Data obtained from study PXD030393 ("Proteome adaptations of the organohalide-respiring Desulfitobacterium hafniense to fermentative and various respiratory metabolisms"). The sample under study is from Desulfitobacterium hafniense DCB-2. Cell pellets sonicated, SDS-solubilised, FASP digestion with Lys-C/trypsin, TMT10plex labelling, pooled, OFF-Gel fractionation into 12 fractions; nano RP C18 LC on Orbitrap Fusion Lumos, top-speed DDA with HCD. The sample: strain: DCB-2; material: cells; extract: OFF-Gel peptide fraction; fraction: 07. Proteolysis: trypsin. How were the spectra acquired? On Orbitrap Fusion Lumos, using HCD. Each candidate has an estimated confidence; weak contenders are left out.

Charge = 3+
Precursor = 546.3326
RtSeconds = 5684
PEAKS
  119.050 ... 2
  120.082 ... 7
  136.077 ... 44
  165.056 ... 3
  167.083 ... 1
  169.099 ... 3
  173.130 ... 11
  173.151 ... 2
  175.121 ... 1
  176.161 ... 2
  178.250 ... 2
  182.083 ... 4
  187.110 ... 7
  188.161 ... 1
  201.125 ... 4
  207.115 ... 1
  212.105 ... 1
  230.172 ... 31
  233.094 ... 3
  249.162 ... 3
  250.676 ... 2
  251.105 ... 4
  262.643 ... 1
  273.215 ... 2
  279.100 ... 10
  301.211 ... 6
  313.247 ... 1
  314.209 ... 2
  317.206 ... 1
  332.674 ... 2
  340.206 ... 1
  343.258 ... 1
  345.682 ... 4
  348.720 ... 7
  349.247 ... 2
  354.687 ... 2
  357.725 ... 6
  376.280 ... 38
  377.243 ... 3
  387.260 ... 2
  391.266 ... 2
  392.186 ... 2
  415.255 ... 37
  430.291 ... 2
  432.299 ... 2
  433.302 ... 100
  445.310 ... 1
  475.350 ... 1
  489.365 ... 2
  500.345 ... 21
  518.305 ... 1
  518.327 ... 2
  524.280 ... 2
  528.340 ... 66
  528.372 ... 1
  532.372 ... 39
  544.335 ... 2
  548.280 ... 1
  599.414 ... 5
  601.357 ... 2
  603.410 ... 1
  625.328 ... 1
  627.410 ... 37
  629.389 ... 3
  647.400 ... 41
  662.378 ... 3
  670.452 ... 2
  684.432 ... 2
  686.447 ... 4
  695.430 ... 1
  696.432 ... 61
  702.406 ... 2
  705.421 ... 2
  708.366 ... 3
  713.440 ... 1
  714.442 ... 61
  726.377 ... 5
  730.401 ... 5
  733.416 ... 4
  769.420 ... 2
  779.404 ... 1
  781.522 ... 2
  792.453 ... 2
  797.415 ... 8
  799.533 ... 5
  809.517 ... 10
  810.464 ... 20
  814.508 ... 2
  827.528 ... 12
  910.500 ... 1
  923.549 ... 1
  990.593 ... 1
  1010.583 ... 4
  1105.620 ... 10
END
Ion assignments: y1 = 376.280, y2 = 433.302, y3 = 532.372, y4 = 647.400, y5 = 810.464, y6 = 923.549, y7 = 1010.583, b1 = 301.211, b2 = 415.255, b3 = 528.340, b4 = 627.410, b5 = 714.442, b6 = 827.528, b7 = 990.593, b8 = 1105.620, y4-18 = 629.389, y5-18 = 792.453, b5-18 = 696.432, b6-18 = 809.517, a1 = 273.215, a2 = 387.260, a3 = 500.345, a4 = 599.414, a5 = 686.447, a6 = 799.533, internal VS-18 = 169.099, internal SI-28 = 173.130, internal VS = 187.110, internal SI = 201.125, internal YD-28 = 251.105, internal YD = 279.100, internal IYD = 392.186, imm(Y) = 136.077, tag ion = 230.172
Best match: (+229.16)-ANIVSIYDVGK(+229.16)
Posterior probability: 0.99
Formula: C69[13C]8H127N15[15N]2O21; Share of listed intensity explained: 84%; Bond coverage: 10 of 10; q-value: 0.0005; Protein match: non-specific serine/threonine protein kinase (Dhaf_3844, B8FS72); Peptide ends: one end was not made by the enzyme